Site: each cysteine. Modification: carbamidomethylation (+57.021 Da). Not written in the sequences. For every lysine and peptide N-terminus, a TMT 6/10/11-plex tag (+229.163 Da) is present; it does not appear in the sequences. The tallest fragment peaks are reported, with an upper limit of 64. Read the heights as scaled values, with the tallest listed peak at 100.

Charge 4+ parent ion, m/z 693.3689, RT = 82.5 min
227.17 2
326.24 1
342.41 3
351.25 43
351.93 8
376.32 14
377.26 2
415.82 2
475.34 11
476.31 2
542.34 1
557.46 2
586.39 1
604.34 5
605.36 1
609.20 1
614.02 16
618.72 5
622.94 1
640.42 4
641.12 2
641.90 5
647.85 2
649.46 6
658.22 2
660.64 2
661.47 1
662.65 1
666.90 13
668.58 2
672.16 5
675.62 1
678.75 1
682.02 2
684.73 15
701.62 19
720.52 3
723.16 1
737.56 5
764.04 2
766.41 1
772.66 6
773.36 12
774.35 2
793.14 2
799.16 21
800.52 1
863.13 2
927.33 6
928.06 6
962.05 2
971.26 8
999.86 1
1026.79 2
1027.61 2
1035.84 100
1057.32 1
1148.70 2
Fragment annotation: 351.25: y_4²⁺ | 376.32: y_1 | 377.26: y_1 iso1 | 475.34: y_2 | 476.31: y_2 iso1 | 604.34: y_3 | 605.36: y_3 iso1 | 614.02: b_9²⁺ | 640.42: b_10-H2O²⁺ | 649.46: b_10²⁺ | 672.16: b_4 | 684.73: b_11²⁺ | 701.62: y_4 or y_10²⁺ | 720.52: b_12²⁺ | 737.56: y_11²⁺ | 773.36: b_5 | 774.35: b_5 iso1 | 927.33: b_15²⁺ | 971.26: b_16²⁺ | 1035.84: b_17²⁺ | 1148.70: b_19²⁺
Putative peptide: EAELTPENIAAAREESEPEVK
Chance of being right: 0.99
Formula: C113[13C]8H198N28[15N]2O43; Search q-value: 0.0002

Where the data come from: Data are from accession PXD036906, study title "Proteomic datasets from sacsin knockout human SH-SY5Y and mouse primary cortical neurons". Species sampled: Mus musculus. Protein cleavage by trypsin. Fragmentation | CID. Fragment tolerance: 0.5 m/z.